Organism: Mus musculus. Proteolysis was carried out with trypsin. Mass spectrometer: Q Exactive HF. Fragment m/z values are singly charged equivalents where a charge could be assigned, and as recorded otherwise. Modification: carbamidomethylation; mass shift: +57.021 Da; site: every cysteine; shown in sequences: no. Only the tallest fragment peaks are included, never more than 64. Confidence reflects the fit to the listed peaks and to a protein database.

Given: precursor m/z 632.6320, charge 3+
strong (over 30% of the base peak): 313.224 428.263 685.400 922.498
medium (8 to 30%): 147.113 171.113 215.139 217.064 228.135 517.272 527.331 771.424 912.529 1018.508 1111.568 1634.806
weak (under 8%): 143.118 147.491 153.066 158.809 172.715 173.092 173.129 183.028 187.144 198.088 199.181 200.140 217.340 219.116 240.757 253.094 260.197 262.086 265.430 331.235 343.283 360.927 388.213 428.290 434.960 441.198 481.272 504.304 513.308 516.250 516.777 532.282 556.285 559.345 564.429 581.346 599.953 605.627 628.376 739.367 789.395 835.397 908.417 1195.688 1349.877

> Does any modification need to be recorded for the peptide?
Yes. Modification entry: oxidation on M1.

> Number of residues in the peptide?
Its length is 17 residues.

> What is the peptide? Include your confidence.
M[Oxidation]NGTLDHPDQPDLDAIK
Confidence in the match: 0.99

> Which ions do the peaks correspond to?
y1	147.113
b2-CH4SO	198.088
y2	260.197
b2	262.086
y3-H2O	313.224
y3	331.235
y10^2	556.285
y5	559.345
y7	771.424
y14^2	789.395
y10	1111.568
y15	1634.806

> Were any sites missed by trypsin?
Count: 0.

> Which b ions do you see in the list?
b2.

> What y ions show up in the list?
y1, y2, y3, y5, y7, y10, y14 and y15.

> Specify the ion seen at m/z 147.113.
The m/z 147.113 peak is y1, meaning the last residue (K), charge 1+.